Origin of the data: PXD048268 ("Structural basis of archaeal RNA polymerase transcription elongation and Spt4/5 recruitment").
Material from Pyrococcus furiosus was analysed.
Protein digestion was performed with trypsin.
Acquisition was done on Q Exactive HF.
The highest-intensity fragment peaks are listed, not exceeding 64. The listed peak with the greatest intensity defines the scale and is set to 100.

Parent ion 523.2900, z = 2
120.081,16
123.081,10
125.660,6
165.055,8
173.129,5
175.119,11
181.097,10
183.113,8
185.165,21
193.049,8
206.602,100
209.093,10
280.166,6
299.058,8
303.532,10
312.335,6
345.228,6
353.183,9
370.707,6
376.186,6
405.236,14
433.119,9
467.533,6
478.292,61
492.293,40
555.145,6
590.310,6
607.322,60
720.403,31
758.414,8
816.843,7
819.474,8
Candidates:
- EPVIDFLGR | 99%
PTMs: none; Matched intensity: 36%; Backbone bonds with an ion: 6 of 8; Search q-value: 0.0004; Protein's organism: Pyrococcus furiosus
Matched peaks:
- F immonium, 120.081
- y1+, 175.119
- b2-H2O+, 209.093
- y3+, 345.228
- IDF internal, 376.186
- y4+, 492.293
- y5+, 607.322
- y6+, 720.403
- y7+, 819.474